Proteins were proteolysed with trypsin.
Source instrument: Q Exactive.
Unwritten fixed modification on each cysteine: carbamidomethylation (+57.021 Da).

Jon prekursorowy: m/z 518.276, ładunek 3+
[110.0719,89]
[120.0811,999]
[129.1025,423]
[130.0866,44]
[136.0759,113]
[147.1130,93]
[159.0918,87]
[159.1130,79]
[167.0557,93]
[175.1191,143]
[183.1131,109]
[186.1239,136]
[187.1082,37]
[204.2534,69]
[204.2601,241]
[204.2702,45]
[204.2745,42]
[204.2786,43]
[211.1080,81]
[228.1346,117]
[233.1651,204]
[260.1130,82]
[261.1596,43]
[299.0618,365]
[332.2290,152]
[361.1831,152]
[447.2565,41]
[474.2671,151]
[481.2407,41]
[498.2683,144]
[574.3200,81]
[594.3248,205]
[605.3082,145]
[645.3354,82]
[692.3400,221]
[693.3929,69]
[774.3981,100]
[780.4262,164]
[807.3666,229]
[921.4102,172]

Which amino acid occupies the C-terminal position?
Lysine [K].

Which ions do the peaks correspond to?
y1 (147.1130), y3 (332.2290), y4 (447.2565), y5 (594.3248), y6 (693.3929), y7 (780.4262), b5 (498.2683), b6 (645.3354), y1-H2O (129.1025), y1-NH3 (130.0866), b5-NH3 (481.2407), immonium F (120.0811)

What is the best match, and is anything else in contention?
KPTGNFQSVFDGKK (very strong, 99%)

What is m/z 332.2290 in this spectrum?
The peak at m/z 332.2290 comes from y3, that is, the last 3 residues (GKK), charge 1+.